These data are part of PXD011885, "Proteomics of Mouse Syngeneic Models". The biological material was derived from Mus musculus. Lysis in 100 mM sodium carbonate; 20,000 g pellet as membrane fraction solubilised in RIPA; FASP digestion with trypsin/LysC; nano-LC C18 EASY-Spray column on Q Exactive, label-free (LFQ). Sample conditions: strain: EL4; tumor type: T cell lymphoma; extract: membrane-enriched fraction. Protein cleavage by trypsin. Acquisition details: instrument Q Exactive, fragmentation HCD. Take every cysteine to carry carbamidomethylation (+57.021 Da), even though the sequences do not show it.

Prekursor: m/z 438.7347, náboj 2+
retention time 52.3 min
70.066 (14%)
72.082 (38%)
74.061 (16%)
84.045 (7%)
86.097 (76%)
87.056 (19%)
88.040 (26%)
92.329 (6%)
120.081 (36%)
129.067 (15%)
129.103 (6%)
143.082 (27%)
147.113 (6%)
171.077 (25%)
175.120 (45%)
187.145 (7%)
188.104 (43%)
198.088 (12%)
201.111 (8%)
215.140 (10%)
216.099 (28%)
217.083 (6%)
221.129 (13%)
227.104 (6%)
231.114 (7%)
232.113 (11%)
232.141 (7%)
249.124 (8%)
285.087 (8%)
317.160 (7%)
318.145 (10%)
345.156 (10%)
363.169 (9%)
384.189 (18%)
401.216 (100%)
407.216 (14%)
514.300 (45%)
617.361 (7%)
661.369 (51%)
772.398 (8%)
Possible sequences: {"NTFIPER": "99%"}
Chemical formula: C39H61N11O12
Monoisotopic mass: 875.4501 Da
Precursor error: +5.4 ppm
Backbone bonds with an ion: 4 of 6
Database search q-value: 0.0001
Observed mass: 875.455 Da
Fragment ions: imm P 70.066; imm T 74.061; imm E-H2O 84.045; imm L/I 86.097; a1 87.056; imm F 120.081; y1 175.120; a2 188.104; b2-H2O 198.088; b2 216.099; internal-TF-CO 221.129; internal-PE 227.104; internal-TF-H2O 231.114; internal-TF 249.124; b3-H2O 345.156; b3 363.169; y3-NH3 384.189; y3 401.216; y4 514.300; y5 661.369